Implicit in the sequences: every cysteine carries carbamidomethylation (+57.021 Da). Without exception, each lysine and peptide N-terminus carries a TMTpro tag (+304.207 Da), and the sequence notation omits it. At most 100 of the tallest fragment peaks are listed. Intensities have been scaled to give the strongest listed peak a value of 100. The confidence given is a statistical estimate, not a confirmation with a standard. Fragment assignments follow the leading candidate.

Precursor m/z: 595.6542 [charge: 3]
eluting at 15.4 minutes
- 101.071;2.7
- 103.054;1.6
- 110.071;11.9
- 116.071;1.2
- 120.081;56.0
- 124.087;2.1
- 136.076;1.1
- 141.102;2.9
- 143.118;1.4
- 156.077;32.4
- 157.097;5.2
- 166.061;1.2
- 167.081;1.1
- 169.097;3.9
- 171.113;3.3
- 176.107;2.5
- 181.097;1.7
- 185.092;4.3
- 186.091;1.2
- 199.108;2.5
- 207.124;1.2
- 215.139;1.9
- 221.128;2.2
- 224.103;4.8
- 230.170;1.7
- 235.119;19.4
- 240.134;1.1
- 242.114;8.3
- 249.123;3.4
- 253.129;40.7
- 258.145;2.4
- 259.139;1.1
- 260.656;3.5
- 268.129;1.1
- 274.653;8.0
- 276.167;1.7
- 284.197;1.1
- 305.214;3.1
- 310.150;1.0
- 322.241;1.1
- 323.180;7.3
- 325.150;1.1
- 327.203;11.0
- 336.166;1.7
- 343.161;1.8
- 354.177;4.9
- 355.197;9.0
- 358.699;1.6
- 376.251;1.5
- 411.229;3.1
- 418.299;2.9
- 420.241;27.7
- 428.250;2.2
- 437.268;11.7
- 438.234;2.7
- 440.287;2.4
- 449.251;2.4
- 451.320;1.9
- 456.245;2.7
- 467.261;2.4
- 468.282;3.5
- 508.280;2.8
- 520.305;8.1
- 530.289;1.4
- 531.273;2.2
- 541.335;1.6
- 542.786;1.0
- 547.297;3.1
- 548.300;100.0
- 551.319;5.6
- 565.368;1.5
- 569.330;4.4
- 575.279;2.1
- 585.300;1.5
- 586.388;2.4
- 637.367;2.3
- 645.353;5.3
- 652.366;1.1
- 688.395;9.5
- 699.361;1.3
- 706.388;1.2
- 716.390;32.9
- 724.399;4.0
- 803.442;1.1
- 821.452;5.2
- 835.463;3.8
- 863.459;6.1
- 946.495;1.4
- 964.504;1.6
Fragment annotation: 156.077 y1 +H; 253.129 y2 +P; 354.177 y3 +T; 467.261 y4 +L; 637.367 y6 +GI; 724.399 y7 +S; 821.452 y8 +P; 411.229 y8²⁺; 420.241 b1 +D; 548.300 b2 +Q; 645.353 b3 +P; 716.390 b4 +A; 863.459 b5 +F; 964.504 b6 +T; 235.119 y2-H2O; 336.166 y3-H2O; 449.251 y4-H2O; 706.388 y7-H2O; 803.442 y8-H2O; 530.289 b2-H2O; 531.273 b2-NH3; 699.361 b4-NH3; 946.495 b6-H2O; 520.305 a2; 688.395 a4; 835.463 a5; 141.102 internal-PA-CO; 143.118 internal-GI-CO; 157.097 internal-PS-CO; 167.081 internal-PS-H2O; 169.097 internal-PA; 171.113 internal-GI; 181.097 internal-TP-H2O; 185.092 internal-PS; 199.108 internal-TP; 215.139 internal-LT; 221.128 internal-FT-CO; 224.103 internal-PSG-H2O; 240.134 internal-SGI-H2O; 242.114 internal-PSG; 249.123 internal-FT; 258.145 internal-SGI; 284.197 internal-GIL; 343.161 internal-TPSG; 355.197 internal-PSGI; 468.282 internal-PSGIL; 569.330 internal-PSGILT; 101.071 imm. Q; 110.071 imm. H; 120.081 imm. F; 305.214 intact tag
Matches:
* DQPAFTPSGILTPH - secure, 99%
Mods: only the fixed ones
Elemental formula: C75[13C]7H126N18[15N]2O24
Calculated monoisotopic mass: 1783.9429 Da
Precursor error: -1.2 ppm
Matched intensity: 82%
Termini: one end was not made by the enzyme

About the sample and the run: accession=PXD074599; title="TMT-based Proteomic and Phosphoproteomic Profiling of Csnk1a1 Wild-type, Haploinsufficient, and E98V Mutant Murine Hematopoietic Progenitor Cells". Source organism: Mus musculus. The study profiles the proteome and phosphoproteome of murine hematopoietic progenitor cells carrying different Csnk1a1 genotypes: wild type, heterozygous floxed, Cre-excised haploinsufficient (modelling del(5q) MDS) and the E98V point mutant. All genotypes were multiplexed with TMTpro 16-plex labelling, and the pooled peptides were high-pH fractionated, with phosphopeptides enriched for the phosphoproteome. Conditions of this sample: material: hematopoietic progenitor cells; extract: total proteome; mixed genotypes: Csnk1a1 wild type, heterozygous floxed, haploinsufficient, E98V mutant; fraction: 28. Proteins were proteolysed with trypsin. Instrument used: Orbitrap Exploris 480. Fragmentation used: HCD.